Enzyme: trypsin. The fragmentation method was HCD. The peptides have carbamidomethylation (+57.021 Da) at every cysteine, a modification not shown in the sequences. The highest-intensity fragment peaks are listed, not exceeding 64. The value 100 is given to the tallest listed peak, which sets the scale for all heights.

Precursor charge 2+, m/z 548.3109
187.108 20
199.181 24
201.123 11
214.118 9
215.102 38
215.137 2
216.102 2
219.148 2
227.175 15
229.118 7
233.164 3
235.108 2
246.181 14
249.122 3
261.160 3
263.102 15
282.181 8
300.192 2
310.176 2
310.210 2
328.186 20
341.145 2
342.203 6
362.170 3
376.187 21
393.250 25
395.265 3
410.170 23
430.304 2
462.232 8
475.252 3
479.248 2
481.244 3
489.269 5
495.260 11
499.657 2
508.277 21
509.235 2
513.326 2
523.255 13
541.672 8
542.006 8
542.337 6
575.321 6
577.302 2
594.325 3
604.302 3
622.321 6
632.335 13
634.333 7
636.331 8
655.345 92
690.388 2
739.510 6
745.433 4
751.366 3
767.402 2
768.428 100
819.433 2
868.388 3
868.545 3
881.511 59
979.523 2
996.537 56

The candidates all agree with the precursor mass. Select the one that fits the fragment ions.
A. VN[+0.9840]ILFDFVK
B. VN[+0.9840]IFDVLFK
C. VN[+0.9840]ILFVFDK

Option A. Matched b and y fragment ions: 9 for A, 6 for B and 7 for C.

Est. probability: 99%
What each peak is:
ion	m/z
a2	187.108
int. IL-CO	199.181
int. N[+0.9840]I-CO	201.123
b2	215.102
int. IL	227.175
int. N[+0.9840]I	229.118
int. LF-CO	233.164
int. FD-CO	235.108
y2	246.181
int. LF	261.160
int. FD	263.102
a3	300.192
b3-H2O	310.176
b3	328.186
int. N[+0.9840]IL	342.203
int. DFV	362.170
int. LFD	376.187
y3	393.250
int. FDF	410.170
int. N[+0.9840]ILF	489.269
y4	508.277
int. FDFV	509.235
int. LFDF	523.255
y5	655.345
y6	768.428
y7	881.511
y8	996.537